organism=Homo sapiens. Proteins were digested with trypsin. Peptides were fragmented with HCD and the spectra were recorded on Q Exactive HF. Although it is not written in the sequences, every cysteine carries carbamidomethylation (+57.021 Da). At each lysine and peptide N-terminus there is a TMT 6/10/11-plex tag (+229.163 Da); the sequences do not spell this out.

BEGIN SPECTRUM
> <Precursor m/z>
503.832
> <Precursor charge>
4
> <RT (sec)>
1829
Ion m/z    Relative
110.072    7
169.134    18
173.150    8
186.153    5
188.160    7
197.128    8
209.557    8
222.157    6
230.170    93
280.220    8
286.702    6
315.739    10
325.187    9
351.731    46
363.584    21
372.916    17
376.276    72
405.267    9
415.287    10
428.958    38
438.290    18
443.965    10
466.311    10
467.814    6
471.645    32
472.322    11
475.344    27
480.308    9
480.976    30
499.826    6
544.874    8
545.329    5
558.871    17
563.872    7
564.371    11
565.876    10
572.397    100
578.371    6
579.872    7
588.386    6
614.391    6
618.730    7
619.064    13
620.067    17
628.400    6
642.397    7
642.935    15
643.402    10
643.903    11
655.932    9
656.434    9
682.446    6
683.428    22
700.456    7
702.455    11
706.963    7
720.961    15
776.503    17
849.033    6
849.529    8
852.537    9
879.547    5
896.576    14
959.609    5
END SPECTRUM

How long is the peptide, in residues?
The peptide is 10 residues long.

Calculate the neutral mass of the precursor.
2011.299 Da. Working: subtract the proton mass 1.00728 from the m/z, then multiply by 4.

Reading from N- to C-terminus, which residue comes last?
That is lysine (K).

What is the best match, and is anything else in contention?
- KDGKPVQPVK	0.99

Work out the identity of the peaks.
572.397 [y3], 230.170 [tag ion], 376.276 [y1], 351.731 [b2^2+], 480.976 [b7^3+], 475.344 [y2], 683.428 [y4-NH3], 169.134 [internal PV-CO], 438.290 [b6^3+], 372.916 [b4^3+], 558.871 [b4^2+], 720.961 [b7^2+], 896.576 [y6], 702.455 [b2], 415.287 [internal GK], 656.434 [y8^2+ M+1], 405.267 [b5^3+], 655.932 [y8^2+], 325.187 [internal PVQ], 197.128 [internal PV], 700.456 [y4], 682.446 [y4-H2O], 286.702 [y3^2+], 879.547 [y6-NH3]

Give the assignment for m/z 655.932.
The identity of the m/z 655.932 peak is y8^2+: the last 8 residues (GKPVQPVK), charge 2+.

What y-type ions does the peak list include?
y1, y2, y3, y4, y6 and y8.